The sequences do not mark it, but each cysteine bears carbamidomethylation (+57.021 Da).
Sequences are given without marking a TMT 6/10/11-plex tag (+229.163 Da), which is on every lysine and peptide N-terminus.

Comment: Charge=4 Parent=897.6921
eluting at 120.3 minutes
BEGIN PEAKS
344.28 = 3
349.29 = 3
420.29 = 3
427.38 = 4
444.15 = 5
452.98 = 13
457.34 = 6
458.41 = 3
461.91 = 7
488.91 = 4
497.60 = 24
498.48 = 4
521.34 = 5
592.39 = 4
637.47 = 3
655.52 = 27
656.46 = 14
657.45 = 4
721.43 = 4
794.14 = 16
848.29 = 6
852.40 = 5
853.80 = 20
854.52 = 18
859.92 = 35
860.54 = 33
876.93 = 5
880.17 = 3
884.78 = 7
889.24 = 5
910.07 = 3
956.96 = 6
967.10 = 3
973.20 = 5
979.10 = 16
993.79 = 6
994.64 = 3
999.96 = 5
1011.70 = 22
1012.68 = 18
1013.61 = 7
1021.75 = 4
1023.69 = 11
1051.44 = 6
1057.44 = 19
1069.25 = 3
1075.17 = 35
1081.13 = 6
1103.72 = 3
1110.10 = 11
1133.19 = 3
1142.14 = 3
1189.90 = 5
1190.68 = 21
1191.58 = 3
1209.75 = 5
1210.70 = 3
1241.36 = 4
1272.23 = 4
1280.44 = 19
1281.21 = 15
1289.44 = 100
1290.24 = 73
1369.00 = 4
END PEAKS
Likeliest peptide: NLPTPTSAPTPGLAQGVHAPSTCSYMEATASSR as its M+1 isotope
Est. probability: 80%
Could also be: anything else (20%)
Identified fragments: 344.28 = b1; 349.29 = y3; 420.29 = y4; 457.34 = b2; 521.34 = y5; 592.39 = y6; 637.47 = b4-H2O; 655.52 = b4; 656.46 = b4 13C; 721.43 = y7; 852.40 = y8; 853.80 = b6 or y25-H2O^3; 1069.25 = b20^2; 1189.90 = y23^2; 1209.75 = b10; 1210.70 = b10 13C

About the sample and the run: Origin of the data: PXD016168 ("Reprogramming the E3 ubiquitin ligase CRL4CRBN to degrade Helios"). The sample comes from Homo sapiens. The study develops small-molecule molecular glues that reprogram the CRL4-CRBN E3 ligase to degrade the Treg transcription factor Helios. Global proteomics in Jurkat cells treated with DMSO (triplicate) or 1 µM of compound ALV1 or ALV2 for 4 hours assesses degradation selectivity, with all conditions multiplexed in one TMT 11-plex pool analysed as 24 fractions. Experimental condition: run type: fraction series; strain: Jurkat; material: cells; health: T-cell acute lymphoblastic leukemia cell line; time: 4 hours; tmt channels: vehicle (DMSO) x3, ALV1 1 µM, ALV2 1 µM; fraction: 17. Proteolysis: trypsin. These are CID spectra acquired on Orbitrap Fusion Lumos. Fragment tolerance: 0.5 m/z.